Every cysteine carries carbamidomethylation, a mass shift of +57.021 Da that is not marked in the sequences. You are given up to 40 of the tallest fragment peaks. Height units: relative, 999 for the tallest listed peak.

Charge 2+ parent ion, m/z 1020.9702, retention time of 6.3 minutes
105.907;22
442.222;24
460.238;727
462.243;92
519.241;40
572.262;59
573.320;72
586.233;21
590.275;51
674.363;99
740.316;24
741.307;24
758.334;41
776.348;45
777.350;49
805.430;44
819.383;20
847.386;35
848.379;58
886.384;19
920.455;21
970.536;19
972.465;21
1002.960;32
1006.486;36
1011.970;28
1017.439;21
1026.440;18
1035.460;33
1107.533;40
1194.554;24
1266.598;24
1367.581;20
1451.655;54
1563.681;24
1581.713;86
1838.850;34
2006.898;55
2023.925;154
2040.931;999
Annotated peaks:
y4-H2O	442.222
y4	460.238
b5	519.241
b6-H2O	572.262
y5	573.320
b6	590.275
y6	674.363
b8-H2O	758.334
b8	776.348
a9	819.383
b9	847.386
y9	1006.486
parent-H2O^2	1011.970
b11-H2O	1017.439
b11	1035.460
y10	1107.533
y11	1194.554
b14	1367.581
y14	1451.655
b16-H2O	1563.681
b16	1581.713
y18	1838.850
parent	2040.931
ID: TTQSTAGEASTSNMTIPESK [very high, 99%]
Chemical formula: C81H137N23O36S
Calculated mass: 2039.9317 Da
Intensity explained: 79%
Bond coverage: 10 of 19
Observed mass: 2039.926 Da

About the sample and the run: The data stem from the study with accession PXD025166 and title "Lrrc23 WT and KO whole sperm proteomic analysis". Sample: Mus musculus. The study asks how loss of LRRC23, a protein needed to stabilise the sperm axoneme, changes the sperm proteome. Whole sperm from Lrrc23 wild-type and knockout mice were compared by label-free proteomics, one run per genotype. Sample details: material: sperm; genotype: wild type; extract: urea lysate, trypsin digest. Digestion protease: trypsin. Data acquired on timsTOF Pro.